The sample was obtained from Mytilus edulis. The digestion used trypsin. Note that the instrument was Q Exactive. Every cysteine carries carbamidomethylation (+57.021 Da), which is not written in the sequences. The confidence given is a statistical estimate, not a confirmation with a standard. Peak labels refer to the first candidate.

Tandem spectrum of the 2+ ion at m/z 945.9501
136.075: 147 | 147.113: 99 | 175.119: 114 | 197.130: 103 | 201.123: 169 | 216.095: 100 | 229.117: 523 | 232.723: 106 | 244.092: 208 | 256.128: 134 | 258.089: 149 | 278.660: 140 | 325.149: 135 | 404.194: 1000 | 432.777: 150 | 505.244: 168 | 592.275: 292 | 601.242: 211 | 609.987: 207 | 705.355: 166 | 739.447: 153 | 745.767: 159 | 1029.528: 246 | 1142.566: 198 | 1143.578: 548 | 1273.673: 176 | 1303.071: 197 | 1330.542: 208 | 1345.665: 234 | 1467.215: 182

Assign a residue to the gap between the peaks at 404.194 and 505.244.
The observed gap, 101.050, agrees with the residue mass of threonine (T), 101.048.

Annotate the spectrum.
y1 147.113
y3 404.194
y4 505.244
y5 592.275
y6 705.355
y10 1029.528
y11 1143.578
b2 229.117
b5 601.242
a2 201.123
int. DQ-CO 216.095
int. DQ 244.092
int. PC 258.089

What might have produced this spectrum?
DLDQEFNGPVALSTPCK
Assignment confidence: firm
Runners-up: -